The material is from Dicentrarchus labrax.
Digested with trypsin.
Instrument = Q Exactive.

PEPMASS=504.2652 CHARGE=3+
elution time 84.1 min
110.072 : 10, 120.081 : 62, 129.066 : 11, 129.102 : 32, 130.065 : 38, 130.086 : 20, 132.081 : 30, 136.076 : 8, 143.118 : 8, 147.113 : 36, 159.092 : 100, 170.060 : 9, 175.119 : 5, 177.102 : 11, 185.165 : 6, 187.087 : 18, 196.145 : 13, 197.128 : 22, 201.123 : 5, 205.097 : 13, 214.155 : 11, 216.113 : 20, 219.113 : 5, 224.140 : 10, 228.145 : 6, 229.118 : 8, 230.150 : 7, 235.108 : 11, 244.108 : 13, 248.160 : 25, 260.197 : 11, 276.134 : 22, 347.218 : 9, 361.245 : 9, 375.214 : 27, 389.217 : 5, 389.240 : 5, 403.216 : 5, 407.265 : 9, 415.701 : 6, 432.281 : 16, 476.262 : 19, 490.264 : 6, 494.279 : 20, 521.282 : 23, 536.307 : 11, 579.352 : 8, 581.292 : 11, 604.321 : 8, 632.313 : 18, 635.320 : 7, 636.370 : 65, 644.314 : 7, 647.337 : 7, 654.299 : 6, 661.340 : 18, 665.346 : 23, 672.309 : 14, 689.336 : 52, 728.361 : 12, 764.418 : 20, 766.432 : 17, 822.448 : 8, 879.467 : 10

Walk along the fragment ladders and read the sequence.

Given a precursor m/z of 504.2652 and a charge of 3+, the neutral mass equals 1509.774 Da.

y ions, from the C-terminus, starting at water plus a proton (19.018):
y1 147.113: +128.095 = K
y2 248.160: +101.047 = T
y3 361.245: +113.085 = L/I
y4 432.281: +71.036 = A
y5 579.352: +147.071 = F
y6 636.370: +57.018 = G
y7 822.448: +186.078 = W
y8 879.467: +57.019 = G
Step from the final y ion to the whole peptide (MH+): 631.31 = an unread stretch

The b-ion series, read from the N-terminus, with a start of 1.007 (one proton):
b2 228.145: +227.138 = a gap, perhaps A + R, or L/I + N, or Q + V
b3 375.214: +147.069 = F
b5 632.313: +257.099 = a gap, perhaps A + W, or C(+57.02) + P, or E + Q
b6 689.336: +57.023 = G

Partial sequence: [227.138]F[257.099]GWGFALTK. Each L may be isoleucine.

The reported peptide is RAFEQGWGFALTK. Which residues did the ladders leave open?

Gap 227.138 -> RA (227.138)
Gap 257.099 -> EQ (257.101)
Whole peptide: calculated 1509.773 Da, measured 1509.774.

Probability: 99%
Peaks accounted for: 159.092 -> immonium W | 636.370 -> y6 | 120.081 -> immonium F | 689.336 -> b6 | 147.113 -> y1 | 129.102 -> y1-18 | 375.214 -> b3 | 248.160 -> y2 | 276.134 -> int GFA | 216.113 -> int GW-28 | 130.086 -> y1-17 | 661.340 -> a6 | 632.313 -> b5 | 432.281 -> y4 | 672.309 -> b6-17 | 244.108 -> int GW | 205.097 -> int GF | 177.102 -> int GF-28 | 879.467 -> y8 | 347.218 -> a3 | 361.245 -> y3 | 604.321 -> a5 | 822.448 -> y7 | 579.352 -> y5 | 230.150 -> y2-18 | 228.145 -> b2 | 219.113 -> int AF | 389.217 -> int GFAL | 403.216 -> y7-17^2